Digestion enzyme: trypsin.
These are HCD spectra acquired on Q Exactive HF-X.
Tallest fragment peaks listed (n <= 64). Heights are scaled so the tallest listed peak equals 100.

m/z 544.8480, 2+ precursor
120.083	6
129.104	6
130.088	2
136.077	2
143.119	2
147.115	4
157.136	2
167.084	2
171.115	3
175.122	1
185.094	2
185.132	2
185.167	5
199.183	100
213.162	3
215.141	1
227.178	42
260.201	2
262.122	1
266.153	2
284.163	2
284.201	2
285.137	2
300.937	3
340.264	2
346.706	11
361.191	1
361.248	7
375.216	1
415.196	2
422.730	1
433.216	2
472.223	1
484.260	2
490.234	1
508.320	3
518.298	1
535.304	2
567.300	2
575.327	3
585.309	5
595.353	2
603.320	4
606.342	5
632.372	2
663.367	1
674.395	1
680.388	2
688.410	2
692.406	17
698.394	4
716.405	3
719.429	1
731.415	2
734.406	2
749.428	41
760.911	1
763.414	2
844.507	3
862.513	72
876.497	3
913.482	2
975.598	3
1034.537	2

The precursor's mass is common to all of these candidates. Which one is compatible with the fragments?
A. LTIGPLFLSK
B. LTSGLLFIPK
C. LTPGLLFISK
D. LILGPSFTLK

The answer is D, LILGPSFTLK. Matched ions (b and y): 3 for A, 3 for B, 3 for C and 13 for D.

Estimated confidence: firm
Annotated peaks:
120.083  imm F
129.104  y1-H2O
130.088  y1-NH3
143.119  internal-LG-CO
147.115  y1
167.084  internal-PS-H2O
171.115  internal-LG
185.094  internal-PS
199.183  a2
215.141  internal-TL
227.178  b2
260.201  y2
284.201  internal-ILG
340.264  b3
346.706  y6 2+
361.248  y3
375.216  y7 2+
433.216  internal-PSFT
508.320  y4
595.353  y5
674.395  y6-H2O
692.406  y6
731.415  y7-H2O
749.428  y7
844.507  y8-H2O
862.513  y8
975.598  y9